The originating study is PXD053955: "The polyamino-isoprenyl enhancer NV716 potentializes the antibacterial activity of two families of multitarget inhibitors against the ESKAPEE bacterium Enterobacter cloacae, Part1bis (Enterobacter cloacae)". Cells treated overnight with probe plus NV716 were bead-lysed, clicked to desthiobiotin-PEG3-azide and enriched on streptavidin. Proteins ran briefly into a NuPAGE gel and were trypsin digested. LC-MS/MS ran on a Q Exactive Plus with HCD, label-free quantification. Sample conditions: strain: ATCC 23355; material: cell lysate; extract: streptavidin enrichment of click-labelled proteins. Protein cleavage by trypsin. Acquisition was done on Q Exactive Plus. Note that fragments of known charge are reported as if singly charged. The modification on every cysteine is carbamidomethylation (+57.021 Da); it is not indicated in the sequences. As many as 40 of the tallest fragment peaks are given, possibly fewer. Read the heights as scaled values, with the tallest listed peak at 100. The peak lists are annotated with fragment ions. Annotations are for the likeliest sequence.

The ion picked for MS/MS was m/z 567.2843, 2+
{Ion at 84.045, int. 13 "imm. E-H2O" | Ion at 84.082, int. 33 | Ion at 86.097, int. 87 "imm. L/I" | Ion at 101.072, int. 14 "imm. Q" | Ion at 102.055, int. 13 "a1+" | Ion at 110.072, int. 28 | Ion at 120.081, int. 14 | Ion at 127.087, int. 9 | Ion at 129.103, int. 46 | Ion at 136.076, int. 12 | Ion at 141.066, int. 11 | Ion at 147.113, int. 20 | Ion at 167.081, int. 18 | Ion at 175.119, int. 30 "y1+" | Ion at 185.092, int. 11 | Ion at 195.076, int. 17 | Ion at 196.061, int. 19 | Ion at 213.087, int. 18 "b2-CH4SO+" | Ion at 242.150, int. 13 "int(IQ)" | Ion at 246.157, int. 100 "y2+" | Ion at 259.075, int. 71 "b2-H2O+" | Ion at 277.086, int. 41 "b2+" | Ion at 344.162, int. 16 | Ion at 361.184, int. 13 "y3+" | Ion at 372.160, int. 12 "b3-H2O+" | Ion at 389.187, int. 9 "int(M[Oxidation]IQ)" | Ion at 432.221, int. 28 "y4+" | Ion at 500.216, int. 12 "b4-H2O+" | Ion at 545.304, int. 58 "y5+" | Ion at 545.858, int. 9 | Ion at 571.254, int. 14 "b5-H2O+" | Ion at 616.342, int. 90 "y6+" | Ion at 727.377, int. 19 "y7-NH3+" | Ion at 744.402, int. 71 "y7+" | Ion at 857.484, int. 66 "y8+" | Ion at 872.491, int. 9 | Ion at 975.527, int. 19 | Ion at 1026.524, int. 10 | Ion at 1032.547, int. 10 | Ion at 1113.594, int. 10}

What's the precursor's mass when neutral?
1132.554 Da, where the mass equals 2 times (m/z − 1.00728).

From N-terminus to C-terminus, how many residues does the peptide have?
Residue count: 10.

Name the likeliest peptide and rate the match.
1) EM[Oxidation]IQALADAR (confidence 99%)

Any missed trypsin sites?
Zero.

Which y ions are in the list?
y1, y2, y3, y4, y5, y6, y7 and y8.